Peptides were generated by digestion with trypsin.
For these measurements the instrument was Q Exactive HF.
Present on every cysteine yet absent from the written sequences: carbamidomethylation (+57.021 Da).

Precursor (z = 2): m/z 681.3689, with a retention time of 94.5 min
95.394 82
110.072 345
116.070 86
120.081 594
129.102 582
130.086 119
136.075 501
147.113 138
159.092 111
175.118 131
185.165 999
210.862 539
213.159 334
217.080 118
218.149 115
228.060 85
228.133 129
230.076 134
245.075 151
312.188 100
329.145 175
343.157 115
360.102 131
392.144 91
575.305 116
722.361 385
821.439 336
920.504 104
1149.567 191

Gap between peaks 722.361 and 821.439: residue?
The separation is 99.078, consistent with valine (V) at residue mass 99.068.

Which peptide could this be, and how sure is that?
1) VLNDVVFDELAK | very high, 99%

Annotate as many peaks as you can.
147.113 (y1), 218.149 (y2), 575.305 (y5), 722.361 (y6), 821.439 (y7), 920.504 (y8), 1149.567 (y10), 213.159 (b2), 129.102 (y1-H2O), 130.086 (y1-NH3), 185.165 (a2), 217.080 (int. DE-CO), 228.133 (int. LN), 230.076 (int. ND), 245.075 (int. DE), 329.145 (int. NDV), 392.144 (int. FDE), 120.081 (F immonium)

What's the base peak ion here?
Assignment for m/z 185.165: a2, i.e. the first 2 residues (VL), charge 1+, minus CO.

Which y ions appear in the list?
y1, y2, y5, y6, y7, y8 and y10.